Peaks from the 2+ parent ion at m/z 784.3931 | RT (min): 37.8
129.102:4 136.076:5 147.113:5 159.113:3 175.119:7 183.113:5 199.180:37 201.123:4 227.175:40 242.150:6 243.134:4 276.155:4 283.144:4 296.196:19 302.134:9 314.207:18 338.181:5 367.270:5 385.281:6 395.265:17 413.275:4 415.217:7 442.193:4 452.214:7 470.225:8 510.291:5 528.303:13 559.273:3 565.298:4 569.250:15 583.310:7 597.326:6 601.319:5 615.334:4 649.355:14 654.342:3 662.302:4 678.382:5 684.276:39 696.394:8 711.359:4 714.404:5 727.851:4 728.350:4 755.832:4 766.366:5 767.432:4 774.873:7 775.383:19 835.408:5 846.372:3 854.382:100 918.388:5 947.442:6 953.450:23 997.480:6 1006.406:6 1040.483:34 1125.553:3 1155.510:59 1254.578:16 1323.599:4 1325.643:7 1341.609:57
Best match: ILSVDSVAVDC[+57.0215]AYR
Reliability: near certain
Other candidates: none
Molecular formula: C67H110N18O23S | Bonds covered: 11 of 13 | Precursor neutral mass: 1566.772 Da
Fragment annotation: y(7)+ 854.382, y(10)+ 1155.510, y(12)+ 1341.609, b(2)+ 227.175, y(5)+ 684.276, a(2)+ 199.180, y(9)+ 1040.483, y(8)+ 953.450, p-H2O++ 775.383, b(3)-H2O+ 296.196, b(3)+ 314.207, b(4)-H2O+ 395.265, y(11)+ 1254.578, y(4)+ 569.250, b(5)+ 528.303, internal SVD 302.134, b(7)-H2O+ 696.394, y(1)+ 175.119, internal LSVD 415.217, a(4)+ 385.281, b(6)-H2O+ 597.326, y(2)+ 338.181, b(7)+ 714.404, internal LS-H2O 183.113, immonium Y 136.076, b(5)-H2O+ 510.291, y(13)++ isotope 728.350, internal LS 201.123, y(12)-H2O++ 662.302, b(4)+ 413.275, b(6)+ 615.334, y(13)++ 727.851, b(8)-H2O+ 767.432, y(12)-H2O+ 1323.599

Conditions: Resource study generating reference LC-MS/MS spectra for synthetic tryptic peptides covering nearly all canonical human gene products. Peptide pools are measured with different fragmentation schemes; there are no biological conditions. Fragmentation = HCD. Sample: chemically synthesised peptides.